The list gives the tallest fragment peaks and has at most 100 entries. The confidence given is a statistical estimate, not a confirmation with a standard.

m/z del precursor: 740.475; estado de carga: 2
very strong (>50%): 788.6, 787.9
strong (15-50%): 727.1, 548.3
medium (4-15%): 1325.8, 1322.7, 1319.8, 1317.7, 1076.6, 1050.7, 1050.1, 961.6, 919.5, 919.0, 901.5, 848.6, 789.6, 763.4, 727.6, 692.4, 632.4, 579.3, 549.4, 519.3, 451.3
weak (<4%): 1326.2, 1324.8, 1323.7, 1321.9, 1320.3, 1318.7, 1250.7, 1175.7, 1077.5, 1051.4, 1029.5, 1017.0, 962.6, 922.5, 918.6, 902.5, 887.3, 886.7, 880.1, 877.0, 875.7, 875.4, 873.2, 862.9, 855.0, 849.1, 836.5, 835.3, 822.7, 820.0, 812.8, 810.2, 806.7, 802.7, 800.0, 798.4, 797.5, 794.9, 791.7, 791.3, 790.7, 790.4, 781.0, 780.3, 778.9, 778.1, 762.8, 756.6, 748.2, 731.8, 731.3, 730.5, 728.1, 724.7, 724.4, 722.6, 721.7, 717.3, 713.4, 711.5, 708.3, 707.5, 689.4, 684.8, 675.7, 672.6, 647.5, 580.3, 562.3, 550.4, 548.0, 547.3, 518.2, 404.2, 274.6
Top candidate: (tmtpro)-VDLGVLQK(tmtpro) (almost certain)
Theoretical neutral mass: 1478.9318 Da
Intensity explained: 29%
Backbone bonds with an ion: 7 of 7
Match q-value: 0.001
Neutral mass: 1478.935 Da
Matched peaks: 451.3 = y1, 579.3 = y2, 692.4 = y3, 848.6 = y5, 961.6 = y6, 1076.6 = y7, 404.2 = b1, 519.3 = b2, 632.4 = b3, 689.4 = b4, 788.6 = b5, 901.5 = b6, 1029.5 = b7, 580.3 = y2 isotope, 789.6 = b5 isotope, 902.5 = b6 isotope, 962.6 = y6 isotope, 1077.5 = y7 isotope

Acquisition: Organism of origin: Macaca mulatta. Sample details: run type: fraction series; material: seminal fluid; mixed conditions: pre-THC, moderate THC, heavy THC and post-discontinuation samples plus pooled reference. The peptides come from proteins digested with trypsin. The instrument was Orbitrap Fusion. Fragment masses are of low resolution, good to about 0.5 m/z.